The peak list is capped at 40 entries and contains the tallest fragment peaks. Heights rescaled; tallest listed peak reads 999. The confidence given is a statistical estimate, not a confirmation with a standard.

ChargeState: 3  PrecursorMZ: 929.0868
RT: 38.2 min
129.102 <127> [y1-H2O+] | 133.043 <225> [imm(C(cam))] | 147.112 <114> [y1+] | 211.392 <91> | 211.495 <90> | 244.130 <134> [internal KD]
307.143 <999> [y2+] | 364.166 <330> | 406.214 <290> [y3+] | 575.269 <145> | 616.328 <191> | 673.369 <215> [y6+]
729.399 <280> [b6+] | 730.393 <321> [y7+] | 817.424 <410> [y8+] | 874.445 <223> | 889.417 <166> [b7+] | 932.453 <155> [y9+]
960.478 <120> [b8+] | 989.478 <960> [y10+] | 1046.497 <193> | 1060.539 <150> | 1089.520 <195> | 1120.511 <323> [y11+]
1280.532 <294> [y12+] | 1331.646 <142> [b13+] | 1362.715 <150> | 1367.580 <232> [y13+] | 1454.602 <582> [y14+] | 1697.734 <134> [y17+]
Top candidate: [+57.0215]-IKDAMIC[+57.0215]AGASGVSSC[+57.0215]MGDSGGPLVC[+57.0215]K
Certainty: 0.35
Other candidates: IK[+57.0215]DAMIC[+57.0215]AGASGVSSC[+57.0215]MGDSGGPLVC[+57.0215]K (confidence 0.25); IKD[+57.0215]AMIC[+57.0215]AGASGVSSC[+57.0215]MGDSGGPLVC[+57.0215]K (confidence 0.10); none of these (confidence 0.30)
Measured neutral mass: 2784.239 Da

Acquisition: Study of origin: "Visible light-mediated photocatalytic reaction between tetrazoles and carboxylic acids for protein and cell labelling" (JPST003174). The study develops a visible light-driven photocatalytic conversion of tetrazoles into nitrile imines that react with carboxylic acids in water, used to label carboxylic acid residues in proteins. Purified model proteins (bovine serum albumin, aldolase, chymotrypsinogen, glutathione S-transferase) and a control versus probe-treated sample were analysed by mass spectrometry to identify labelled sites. The proteins were cleaved with trypsin. The method of fragmentation was HCD.